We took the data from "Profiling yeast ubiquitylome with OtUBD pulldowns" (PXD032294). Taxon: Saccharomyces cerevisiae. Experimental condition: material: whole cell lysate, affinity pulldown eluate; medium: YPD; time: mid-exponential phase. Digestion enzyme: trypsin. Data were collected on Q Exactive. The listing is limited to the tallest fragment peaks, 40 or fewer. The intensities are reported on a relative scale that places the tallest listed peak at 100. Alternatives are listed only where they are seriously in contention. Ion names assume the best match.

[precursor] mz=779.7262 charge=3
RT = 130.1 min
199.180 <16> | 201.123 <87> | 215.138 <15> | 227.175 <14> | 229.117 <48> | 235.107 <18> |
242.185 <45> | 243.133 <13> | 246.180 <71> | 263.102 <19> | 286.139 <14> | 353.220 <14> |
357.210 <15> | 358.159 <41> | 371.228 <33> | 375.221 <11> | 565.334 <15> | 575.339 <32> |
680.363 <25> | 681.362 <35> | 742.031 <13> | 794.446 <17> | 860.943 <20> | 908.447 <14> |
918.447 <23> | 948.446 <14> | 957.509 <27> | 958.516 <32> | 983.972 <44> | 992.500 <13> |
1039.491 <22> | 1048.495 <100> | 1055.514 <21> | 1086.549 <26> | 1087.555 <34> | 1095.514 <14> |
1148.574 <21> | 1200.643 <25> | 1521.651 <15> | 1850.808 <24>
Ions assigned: 246.18 -> y2 +VK, 375.22 -> y3 +E, 575.34 -> y5 +SL, 948.45 -> y8 +EED, 1095.51 -> y9 +F, 860.94 -> y14++, 918.45 -> y15++ +D, 983.97 -> y16++ +M, 1048.50 -> y17++ +E, 742.03 -> y18+++ +K, 242.19 -> b2 +LK, 371.23 -> b3 +E, 357.21 -> y3-H2O, 1039.49 -> y17-H2O++, 353.22 -> b3-H2O, 201.12 -> internal SL, 215.14 -> internal LE-CO, 229.12 -> internal EV, 243.13 -> internal LE
Candidates:
1. LKEMDVLRQEFEEDSLEVK: 0.99
Molecular formula: C101H165N25O36S
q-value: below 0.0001
Protein's organism: Saccharomyces cerevisiae
Order not shown by the fragments: V6-E10, E12-D14, S15-L16, V18-K19